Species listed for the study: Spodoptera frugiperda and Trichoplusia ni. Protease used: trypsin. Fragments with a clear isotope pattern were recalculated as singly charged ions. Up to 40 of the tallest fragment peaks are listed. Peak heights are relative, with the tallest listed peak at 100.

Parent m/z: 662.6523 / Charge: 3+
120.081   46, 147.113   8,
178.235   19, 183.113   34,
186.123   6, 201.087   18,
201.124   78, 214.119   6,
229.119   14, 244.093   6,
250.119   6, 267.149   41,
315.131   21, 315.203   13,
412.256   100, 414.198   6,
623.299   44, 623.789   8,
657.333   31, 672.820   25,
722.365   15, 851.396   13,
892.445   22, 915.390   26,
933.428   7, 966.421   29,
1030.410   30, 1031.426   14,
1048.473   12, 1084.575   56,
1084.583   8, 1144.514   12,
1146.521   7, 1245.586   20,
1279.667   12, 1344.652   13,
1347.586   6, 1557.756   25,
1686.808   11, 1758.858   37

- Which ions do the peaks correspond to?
  147.113 -> y1 +K | 315.203 -> y3 +PA | 412.256 -> y4 +P | 892.445 -> y8 | 1144.514 -> y10 +DH | 1245.586 -> y11 +T | 623.299 -> y11^2 | 1344.652 -> y12 +V | 722.365 -> y13^2 +V | 1557.756 -> y14 +N | 1686.808 -> y15 +E | 229.119 -> b2 +EV | 672.820 -> b12^2 | 201.124 -> a2 | 186.123 -> internal-NV-28 | 201.087 -> internal-AE | 214.119 -> internal-NV | 244.093 -> internal-EN | 315.131 -> internal-AEN | 414.198 -> internal-VAEN

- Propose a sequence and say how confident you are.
  EVAENVVTDHSYTEPPAK (confidence 0.99)

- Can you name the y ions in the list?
  y1, y3, y4, y8, y10, y11, y12, y13, y14 and y15.

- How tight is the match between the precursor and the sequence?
  Theoretical m/z = 662.6532, thus error = -1.4 ppm.

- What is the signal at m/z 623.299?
  The peak at m/z 623.299 is the ion y11^2, which here means the last 11 residues (TDHSYTEPPAK), charge 2+.